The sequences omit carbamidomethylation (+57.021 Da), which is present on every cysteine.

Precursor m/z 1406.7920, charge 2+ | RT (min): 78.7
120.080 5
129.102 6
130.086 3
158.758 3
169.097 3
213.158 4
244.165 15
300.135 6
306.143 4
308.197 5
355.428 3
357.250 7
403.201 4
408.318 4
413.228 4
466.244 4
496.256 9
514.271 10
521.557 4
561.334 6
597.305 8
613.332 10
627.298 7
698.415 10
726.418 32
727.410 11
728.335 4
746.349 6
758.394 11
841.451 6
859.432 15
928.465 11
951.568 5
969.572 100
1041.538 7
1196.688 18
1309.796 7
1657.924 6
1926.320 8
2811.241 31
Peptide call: TPAMLTMISLMLLSLGGLPPLTGFLPK
Confidence: 90%
Next best: -
Modified residues: none
Calculated monoisotopic mass: 2811.5716 Da
Mass error: -0.8 ppm
Share of listed intensity explained: 64%
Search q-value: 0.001
Measured neutral mass: 2811.569 Da
Residues whose order the peaks leave open: T1-L5, T6-M7, S9-S14, G16-L18, P19-T22, G23-F24, P26-K27
What each peak is: 244.165: y2 | 357.250: y3 | 561.334: y5 | 969.572: y9 | 1196.688: y12 | 1309.796: y13 | 514.271: b5 | 746.349: b7 | 859.432: b8 | 129.102: y1-H2O | 130.086: y1-NH3 | 951.568: y9-H2O | 496.256: b5-H2O | 597.305: b6-H2O | 728.335: b7-H2O | 928.465: b9-H2O | 1041.538: b10-H2O | 169.097: int(PA) | 300.135: int(PAM) | 306.143: int(TGF) | 308.197: int(LPP) | 613.332: int(PPLTGF) | 120.080: immonium F

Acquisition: Material from Mus musculus was analysed. Recorded for this sample: material: heart. The digesting enzyme was trypsin. Note that the instrument was Q Exactive.